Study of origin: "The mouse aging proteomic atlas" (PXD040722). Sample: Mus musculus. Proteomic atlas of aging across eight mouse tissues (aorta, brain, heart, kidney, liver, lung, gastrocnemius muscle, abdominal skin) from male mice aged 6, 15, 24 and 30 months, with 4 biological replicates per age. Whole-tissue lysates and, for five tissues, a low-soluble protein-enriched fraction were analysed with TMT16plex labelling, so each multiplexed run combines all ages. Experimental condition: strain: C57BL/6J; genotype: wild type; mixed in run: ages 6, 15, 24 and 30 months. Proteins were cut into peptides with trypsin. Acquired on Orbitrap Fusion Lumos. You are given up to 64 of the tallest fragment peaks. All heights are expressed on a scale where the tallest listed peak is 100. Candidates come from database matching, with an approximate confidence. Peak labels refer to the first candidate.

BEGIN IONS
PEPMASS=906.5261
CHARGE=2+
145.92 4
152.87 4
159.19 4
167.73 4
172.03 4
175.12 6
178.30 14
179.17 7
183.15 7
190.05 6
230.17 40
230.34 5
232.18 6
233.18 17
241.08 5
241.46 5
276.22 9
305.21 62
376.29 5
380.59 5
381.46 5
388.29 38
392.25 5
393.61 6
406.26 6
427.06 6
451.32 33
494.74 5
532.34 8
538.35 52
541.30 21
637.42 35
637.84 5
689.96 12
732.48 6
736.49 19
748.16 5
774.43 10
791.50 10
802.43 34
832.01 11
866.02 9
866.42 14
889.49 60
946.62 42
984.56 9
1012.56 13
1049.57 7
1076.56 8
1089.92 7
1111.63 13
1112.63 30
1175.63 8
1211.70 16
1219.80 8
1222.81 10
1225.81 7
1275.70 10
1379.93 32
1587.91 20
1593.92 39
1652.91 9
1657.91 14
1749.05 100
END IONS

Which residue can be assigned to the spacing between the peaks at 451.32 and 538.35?
The residue matching the gap of 87.03 is serine (S), residue mass 87.03.

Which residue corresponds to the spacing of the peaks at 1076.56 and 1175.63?
It works out to 99.07, which fits valine (V) (residue mass 99.07).

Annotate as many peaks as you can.
451.32 is y1 +K[TMTpro], 538.35 is y2 +S, 637.42 is y3 +V, 736.49 is y4 +V, 946.62 is y6 +PL, 689.96 is y7(2+) +K[TMTpro], 190.05 is b1 +[Acetyl]-M[Oxidation], 866.42 is b4 +EDK[TMTpro], 1076.56 is b6 +PL, 1175.63 is b7 +V, 637.84 is b8(2+) +V, 802.43 is b4-CH4SO, 1012.56 is b6-CH4SO, 1111.63 is b7-CH4SO, 774.43 is int(EDK[TMTpro]P), 305.21 is tag ion

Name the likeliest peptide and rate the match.
[Acetyl]-M[Oxidation]EDK[TMTpro]PLVVSK[TMTpro] [0.99]

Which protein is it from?
Proteasome assembly chaperone 3 (Psmg3, Q9CZH3), residues 1 to 10 (shared; other genes: 1).

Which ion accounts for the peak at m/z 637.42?
The peak at m/z 637.42 belongs to y3, i.e. the last 3 residues (VSK), charge 1+.

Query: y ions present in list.
y1, y2, y3, y4, y6 and y7.